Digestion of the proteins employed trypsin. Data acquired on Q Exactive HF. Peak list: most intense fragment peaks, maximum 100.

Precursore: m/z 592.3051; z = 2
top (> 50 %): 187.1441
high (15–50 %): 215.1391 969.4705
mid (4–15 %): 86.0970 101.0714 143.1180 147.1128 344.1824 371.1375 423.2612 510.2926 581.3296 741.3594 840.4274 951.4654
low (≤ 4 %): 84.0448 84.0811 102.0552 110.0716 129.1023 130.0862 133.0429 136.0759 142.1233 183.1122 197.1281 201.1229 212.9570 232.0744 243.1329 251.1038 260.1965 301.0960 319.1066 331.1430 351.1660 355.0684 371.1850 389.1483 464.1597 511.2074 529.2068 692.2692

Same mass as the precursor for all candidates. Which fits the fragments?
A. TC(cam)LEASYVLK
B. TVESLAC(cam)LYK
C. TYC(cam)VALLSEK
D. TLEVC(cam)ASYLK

Candidate D, TLEVC(cam)ASYLK. Matched b and y ion counts: 2 for A, 3 for B, 1 for C and 11 for D.

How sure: very high, 99%
Peak assignments: 187.1441 (a2); 215.1391 (b2); 969.4705 (y8); 741.3594 (y6); 840.4274 (y7); 86.0970 (Imm-L/I); 581.3296 (y5); 510.2926 (y4); 344.1824 (b3); 147.1128 (y1); 423.2612 (y3); 371.1375 (internal-EVC(cam)-18); 951.4654 (y8-18); 133.0429 (Imm-C(cam)); 260.1965 (y2); 319.1066 (internal-C(cam)AS); 129.1023 (y1-18); 232.0744 (internal-C(cam)A); 243.1329 (internal-LE); 301.0960 (internal-C(cam)AS-18); 130.0862 (y1-17); 136.0759 (Imm-Y); 84.0811 (Imm-K-17); 102.0552 (Imm-E); 84.0448 (Imm-E-18); 389.1483 (internal-EVC(cam)); 331.1430 (internal-VC(cam)A); 251.1038 (internal-SY); 371.1850 (y6^2+); 197.1281 (b2-18)